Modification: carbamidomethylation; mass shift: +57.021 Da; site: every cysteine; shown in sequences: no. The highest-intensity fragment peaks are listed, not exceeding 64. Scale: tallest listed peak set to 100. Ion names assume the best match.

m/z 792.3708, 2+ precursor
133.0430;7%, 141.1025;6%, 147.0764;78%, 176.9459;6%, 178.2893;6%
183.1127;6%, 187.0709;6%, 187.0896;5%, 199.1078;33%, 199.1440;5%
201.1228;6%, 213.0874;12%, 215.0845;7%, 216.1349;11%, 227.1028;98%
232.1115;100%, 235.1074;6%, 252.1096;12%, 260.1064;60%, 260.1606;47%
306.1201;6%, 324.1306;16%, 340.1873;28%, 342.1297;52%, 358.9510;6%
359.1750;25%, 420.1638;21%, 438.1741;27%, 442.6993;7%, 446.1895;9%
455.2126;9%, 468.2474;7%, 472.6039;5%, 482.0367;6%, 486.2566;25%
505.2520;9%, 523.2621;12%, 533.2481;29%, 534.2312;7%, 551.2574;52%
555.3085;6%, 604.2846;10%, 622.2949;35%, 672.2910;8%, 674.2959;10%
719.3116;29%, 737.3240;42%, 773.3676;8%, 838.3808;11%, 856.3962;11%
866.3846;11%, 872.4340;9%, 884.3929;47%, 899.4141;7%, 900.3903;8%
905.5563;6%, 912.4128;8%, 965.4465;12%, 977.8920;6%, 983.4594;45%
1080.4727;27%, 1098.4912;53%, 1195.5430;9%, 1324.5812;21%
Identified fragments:
147.0764,y(1)
187.0709,b(2)
199.1078,internal-PE-CO
213.0874,internal-DP
227.1028,internal-PE
252.1096,internal-HN
260.1606,y(2)
306.1201,b(3)-H2O
324.1306,b(3)
340.1873,internal-PEI
342.1297,internal-DPE
420.1638,b(4)-H2O
438.1741,b(4)
442.6993,b(8)++
455.2126,internal-DPEI
468.2474,y(4)-H2O
486.2566,y(4)
523.2621,a(5)
533.2481,b(5)-H2O
534.2312,b(5)-NH3
551.2574,b(5)
604.2846,b(6)-H2O
622.2949,b(6)
719.3116,b(7)-H2O
737.3240,b(7)
856.3962,a(8)
866.3846,b(8)-H2O
884.3929,b(8)
965.4465,b(9)-H2O
983.4594,b(9)
1080.4727,b(10)-H2O
1098.4912,b(10)
1195.5430,b(11)
1324.5812,b(12)
Shortlist:
1. EGHNLADFVDPEIQ [confident]
Cleavages seen: 12 of 13 | Taxon: Caenorhabditis elegans | Termini: one end was not made by the enzyme

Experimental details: Source species: Caenorhabditis elegans. Sample details: strain: syp-4::ha(ie29); gfp::cosa-1(meIs8); genotype: HA-tagged SYP-4, GFP-tagged COSA-1; material: meiotic nuclei from germline; time: young adult (48 hours after L1); medium: peptone-enriched nematode growth medium with E. coli OP50; treatment: bait: anti-HA antibody (SYP-4::HA); extract: anti-HA immunoprecipitation, in-gel digestion. Proteins were cut into peptides with chymotrypsin.